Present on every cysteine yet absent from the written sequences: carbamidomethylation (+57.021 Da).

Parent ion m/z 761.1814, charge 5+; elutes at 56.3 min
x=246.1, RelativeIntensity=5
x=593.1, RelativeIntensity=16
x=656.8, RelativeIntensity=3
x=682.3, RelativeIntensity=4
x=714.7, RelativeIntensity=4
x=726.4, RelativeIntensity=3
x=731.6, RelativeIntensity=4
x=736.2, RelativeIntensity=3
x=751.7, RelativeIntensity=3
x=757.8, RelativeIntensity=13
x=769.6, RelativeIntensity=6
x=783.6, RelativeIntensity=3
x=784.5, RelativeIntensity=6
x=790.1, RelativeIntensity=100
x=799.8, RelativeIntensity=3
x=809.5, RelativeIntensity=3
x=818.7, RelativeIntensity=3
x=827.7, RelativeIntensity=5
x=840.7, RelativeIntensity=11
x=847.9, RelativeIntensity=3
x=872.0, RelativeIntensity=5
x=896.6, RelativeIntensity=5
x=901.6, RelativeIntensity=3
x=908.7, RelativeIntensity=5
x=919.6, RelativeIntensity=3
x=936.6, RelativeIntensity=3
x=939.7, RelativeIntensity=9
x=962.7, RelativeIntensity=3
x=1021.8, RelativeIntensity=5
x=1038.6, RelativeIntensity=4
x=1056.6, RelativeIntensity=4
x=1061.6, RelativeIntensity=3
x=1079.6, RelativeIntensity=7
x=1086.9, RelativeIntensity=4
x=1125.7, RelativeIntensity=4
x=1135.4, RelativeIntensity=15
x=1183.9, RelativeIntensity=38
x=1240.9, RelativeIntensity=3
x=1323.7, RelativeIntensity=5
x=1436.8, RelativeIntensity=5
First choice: SKSVSEISTCPFLPPETAETGLCKGSVVASQIEHR, probability 0.90
PTMs: only the fixed ones; Formula: C162H265N45O56S2; Mass error: -0.2 ppm; Matched intensity: 43%; Bonds covered: 14 of 34; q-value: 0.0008; Protein's organism: Pogona vitticeps; Order not fixed by the main ion series: S1-I7, P11-F12, E16-L22, C23-G25, S30-R35
Labelled peaks: 731.6 [b7]; 736.2 [y13^2]; 757.8 [precursor-18^5]; 769.6 [y6]; 818.7 [b8]; 840.7 [y7]; 901.6 [b9-18]; 908.7 [y25^3]; 919.6 [b9]; 939.7 [y8]; 1038.6 [y9]; 1061.6 [b10-18]; 1079.6 [b10]; 1086.9 [y20^2]; 1125.7 [y10]; 1135.4 [y21^2]; 1183.9 [y22^2]; 1323.7 [b12]; 1436.8 [b13]

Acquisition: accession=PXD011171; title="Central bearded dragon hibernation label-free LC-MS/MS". Taxon: Pogona vitticeps. Enzymatic digestion was performed using trypsin. Acquisition instrument: Orbitrap Fusion Lumos. Expect fragment mass errors of up to 0.5 m/z.